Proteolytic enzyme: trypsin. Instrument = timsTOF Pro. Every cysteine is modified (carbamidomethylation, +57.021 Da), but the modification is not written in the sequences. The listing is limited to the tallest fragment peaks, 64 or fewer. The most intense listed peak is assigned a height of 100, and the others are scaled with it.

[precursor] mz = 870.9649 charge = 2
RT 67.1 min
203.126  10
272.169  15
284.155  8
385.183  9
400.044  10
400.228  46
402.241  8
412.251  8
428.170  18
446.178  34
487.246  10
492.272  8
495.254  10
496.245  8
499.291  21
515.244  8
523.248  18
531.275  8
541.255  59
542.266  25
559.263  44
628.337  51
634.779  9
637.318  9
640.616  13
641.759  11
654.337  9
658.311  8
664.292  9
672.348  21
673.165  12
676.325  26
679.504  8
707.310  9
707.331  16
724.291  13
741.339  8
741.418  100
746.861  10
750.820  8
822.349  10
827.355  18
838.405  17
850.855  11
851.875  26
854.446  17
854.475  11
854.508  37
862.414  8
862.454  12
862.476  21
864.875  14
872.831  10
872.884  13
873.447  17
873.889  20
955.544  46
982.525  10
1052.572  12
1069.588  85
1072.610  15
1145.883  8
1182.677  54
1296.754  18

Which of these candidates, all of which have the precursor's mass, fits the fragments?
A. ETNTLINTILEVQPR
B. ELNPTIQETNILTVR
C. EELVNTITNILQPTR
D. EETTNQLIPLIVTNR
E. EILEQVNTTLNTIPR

A - ETNTLINTILEVQPR. b and y ions that find a matching peak: 11 for A, 0 for B, 0 for C, 0 for D and 1 for E.

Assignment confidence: near certain, 99%
Marked peaks:
* 272.169 = y_2 +PR
* 400.228 = y_3 +Q
* 499.291 = y_4 +V
* 628.337 = y_5 +E
* 741.418 = y_6 +L
* 854.508 = y_7 +I
* 955.544 = y_8 +T
* 1069.588 = y_9 +N
* 1182.677 = y_10 +I
* 446.178 = b_4
* 559.263 = b_5 +L
* 672.348 = b_6 +I
* 1052.572 = y_9-NH3
* 428.170 = b_4-H2O
* 541.255 = b_5-H2O
* 654.337 = b_6-H2O
* 982.525 = b_9-H2O
* 531.275 = a_5
* 862.476 = parent-NH3++